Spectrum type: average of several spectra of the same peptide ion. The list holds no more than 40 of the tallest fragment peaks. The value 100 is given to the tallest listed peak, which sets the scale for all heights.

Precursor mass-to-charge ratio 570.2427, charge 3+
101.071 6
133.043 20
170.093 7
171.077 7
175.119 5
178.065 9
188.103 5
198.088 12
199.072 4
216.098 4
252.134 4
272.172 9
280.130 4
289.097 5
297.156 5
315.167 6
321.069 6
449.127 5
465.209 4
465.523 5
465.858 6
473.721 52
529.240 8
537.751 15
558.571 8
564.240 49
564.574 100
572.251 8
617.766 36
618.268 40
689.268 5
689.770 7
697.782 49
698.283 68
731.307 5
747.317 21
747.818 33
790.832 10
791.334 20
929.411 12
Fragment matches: 175.119 y1, 272.172 y2, 473.721 y7++, 537.751 y8++, 617.766 y9++, 697.782 y10++, 465.523 y10+++, 747.317 y11++, 790.832 y12++, 216.098 b2, 315.167 b3, 731.307 y5-NH3, 929.411 y7-NH3, 465.209 y7-NH3++, 529.240 y8-NH3++, 689.268 y10-NH3++, 198.088 b2-H2O, 199.072 b2-NH3, 297.156 b3-H2O, 101.071 a1, 188.103 a2, 564.240 p-H2O+++, 289.097 internal C[+57.0215]Q, 321.069 internal C[+57.0215]C[+57.0215], 449.127 internal C[+57.0215]C[+57.0215]Q, 133.043 imm(C(cam)), 465.858 y10+++ iso1, 618.268 y9++ iso1, 689.770 y10-NH3++ iso1, 698.283 y10++ iso1, 747.818 y11++ iso1
Sequences that fit: {"QSVC[+57.0215]C[+57.0215]QPTC[+57.0215]C[+57.0215]RPR": "very strong"}
Modified residues: carbamidomethylation on C4, carbamidomethylation on C5, carbamidomethylation on C9 and carbamidomethylation on C10
Elemental formula: C64H109N25O22S4
Share of listed intensity explained: 75%
Cleavages seen: 8 of 12
Species: Homo sapiens
Stretches of unproven order: P7-R11

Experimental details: The origin of the sample is Homo sapiens. Fragmentation by HCD.